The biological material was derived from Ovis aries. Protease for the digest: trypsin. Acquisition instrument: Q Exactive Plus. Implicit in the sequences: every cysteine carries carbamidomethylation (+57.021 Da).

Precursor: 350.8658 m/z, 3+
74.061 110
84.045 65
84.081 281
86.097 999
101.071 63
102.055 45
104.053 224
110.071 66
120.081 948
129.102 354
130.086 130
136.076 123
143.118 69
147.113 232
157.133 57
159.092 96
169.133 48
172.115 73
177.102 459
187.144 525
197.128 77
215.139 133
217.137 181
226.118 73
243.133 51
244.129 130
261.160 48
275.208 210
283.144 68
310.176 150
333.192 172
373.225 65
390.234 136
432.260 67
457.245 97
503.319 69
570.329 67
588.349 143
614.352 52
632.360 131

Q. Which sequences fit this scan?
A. GFTLEIDKK 99%

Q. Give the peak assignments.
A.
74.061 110 y(1) 2+
84.045 65 imm E-H2O
84.081 281 imm K-NH3
86.097 999 imm L/I
101.071 63 ?
102.055 45 imm E
104.053 224 ?
110.071 66 ?
120.081 948 imm F
129.102 354 y(1)-H2O
130.086 130 y(1)-NH3
136.076 123 ?
143.118 69 ?
147.113 232 y(1)
157.133 57 ?
159.092 96 ?
169.133 48 ?
172.115 73 ?
177.102 459 a(2)
187.144 525 internal-TL-CO
197.128 77 internal-TL-H2O
215.139 133 internal-TL
217.137 181 ?
226.118 73 ?
243.133 51 internal-LE
244.129 130 internal-DK
261.160 48 ?
275.208 210 y(2)
283.144 68 ?
310.176 150 ?
333.192 172 ?
373.225 65 y(6) 2+
390.234 136 y(3)
432.260 67 ?
457.245 97 ?
503.319 69 y(4)
570.329 67 ?
588.349 143 ?
614.352 52 y(5)-H2O
632.360 131 y(5)

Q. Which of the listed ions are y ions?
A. y1, y2, y3, y4, y5 and y6.

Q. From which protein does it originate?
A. Sperm equatorial segment protein 1 (SPESP1, A0AC11BKY4), residues 109 to 117; it is shared, with other genes numbering 1.